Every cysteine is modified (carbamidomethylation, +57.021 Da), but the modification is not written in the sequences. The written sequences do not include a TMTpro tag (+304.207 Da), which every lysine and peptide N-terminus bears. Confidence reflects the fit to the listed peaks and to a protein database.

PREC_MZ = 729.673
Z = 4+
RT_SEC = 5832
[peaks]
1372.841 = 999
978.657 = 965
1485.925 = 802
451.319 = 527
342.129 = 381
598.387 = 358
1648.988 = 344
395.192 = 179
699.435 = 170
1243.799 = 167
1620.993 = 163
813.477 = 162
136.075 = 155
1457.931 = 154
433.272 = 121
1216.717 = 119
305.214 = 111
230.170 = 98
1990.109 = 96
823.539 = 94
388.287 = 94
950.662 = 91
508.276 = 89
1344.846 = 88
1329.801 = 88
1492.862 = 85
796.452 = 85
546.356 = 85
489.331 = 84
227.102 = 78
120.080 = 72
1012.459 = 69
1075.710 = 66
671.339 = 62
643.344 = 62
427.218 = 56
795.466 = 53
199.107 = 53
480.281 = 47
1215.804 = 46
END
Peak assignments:
mz,ion
451.319,y1 +K
598.387,y2 +F
699.435,y3 +T
813.477,y4 +N
433.272,b1 +Q
546.356,b2 +L
978.657,b3 +K
1075.710,b4 +P
1243.799,b6 +PA
1372.841,b7 +E
1485.925,b8 +L
1648.988,b9 +Y
1990.109,b12 +PED
795.466,y4-H2O
796.452,y4-NH3
950.662,a3
1215.804,a6
1344.846,a7
1457.931,a8
1620.993,a9
199.107,internal PE-CO
227.102,internal PE
342.129,internal PED
395.192,internal PPAE
508.276,internal PPAEL
671.339,internal PPAELY
120.080,immonium F
136.075,immonium Y
305.214,intact tag
Suggested sequence: QLKPPAELYPEDINTFK, confident, 99%
Mods: only the fixed ones | Monoisotopic mass: 2914.6626 Da | From protein: MICOS complex subunit Mic60 (Immt, Q8CAQ8) | Protein's organism: Mus musculus

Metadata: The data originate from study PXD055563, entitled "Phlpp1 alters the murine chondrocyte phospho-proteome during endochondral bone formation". The specimen is from Mus musculus. The sample: material: chondrocytes; extract: total protein (unenriched); fraction: 10. enzyme=trypsin. Tandem mass spectra were obtained on Orbitrap Fusion Lumos.